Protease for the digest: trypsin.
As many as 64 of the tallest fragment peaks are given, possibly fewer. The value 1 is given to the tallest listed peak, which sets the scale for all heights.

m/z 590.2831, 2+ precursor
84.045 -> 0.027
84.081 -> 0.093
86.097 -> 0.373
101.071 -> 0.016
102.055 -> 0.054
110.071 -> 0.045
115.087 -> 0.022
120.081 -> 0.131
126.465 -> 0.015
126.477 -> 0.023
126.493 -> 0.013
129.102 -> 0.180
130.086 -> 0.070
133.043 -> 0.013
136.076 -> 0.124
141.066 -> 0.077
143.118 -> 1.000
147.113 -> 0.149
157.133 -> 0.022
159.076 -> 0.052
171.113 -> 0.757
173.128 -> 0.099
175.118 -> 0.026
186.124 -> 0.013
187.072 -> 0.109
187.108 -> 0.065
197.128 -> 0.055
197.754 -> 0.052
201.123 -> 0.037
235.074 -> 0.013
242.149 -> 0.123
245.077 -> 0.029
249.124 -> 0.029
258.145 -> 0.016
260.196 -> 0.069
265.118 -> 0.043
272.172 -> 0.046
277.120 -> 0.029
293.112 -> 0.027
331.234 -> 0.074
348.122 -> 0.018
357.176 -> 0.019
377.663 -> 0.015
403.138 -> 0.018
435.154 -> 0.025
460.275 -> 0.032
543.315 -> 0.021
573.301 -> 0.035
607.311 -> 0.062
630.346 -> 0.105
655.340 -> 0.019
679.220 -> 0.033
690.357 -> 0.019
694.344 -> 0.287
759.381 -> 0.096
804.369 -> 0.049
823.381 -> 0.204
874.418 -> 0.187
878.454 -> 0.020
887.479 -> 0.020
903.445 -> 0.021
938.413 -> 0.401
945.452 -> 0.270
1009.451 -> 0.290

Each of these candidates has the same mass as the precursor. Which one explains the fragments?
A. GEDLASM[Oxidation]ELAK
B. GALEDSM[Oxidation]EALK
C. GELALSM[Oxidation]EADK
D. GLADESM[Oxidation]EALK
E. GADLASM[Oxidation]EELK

Option D.

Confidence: secure
Annotation:
ion	m/z
imm. E-H2O	84.045
imm. K-NH3	84.081
imm. L/I	86.097
imm. E	102.055
y1-H2O+	129.102
y1-NH3+	130.086
a2+	143.118
y1+	147.113
internal AD-CO	159.076
b2+	171.113
internal AD	187.072
internal SM[Oxidation]	235.074
b3+	242.149
internal DE	245.077
y2+	260.196
y3+	331.234
internal M[Oxidation]EA	348.122
b4+	357.176
internal SM[Oxidation]EA	435.154
y4+	460.275
y5-CH4SO+	543.315
y5+	607.311
y6-CH4SO+	630.346
y6+	694.344
y7+	823.381
y8-CH4SO+	874.418
y8+	938.413
y9-CH4SO+	945.452
y9+	1009.451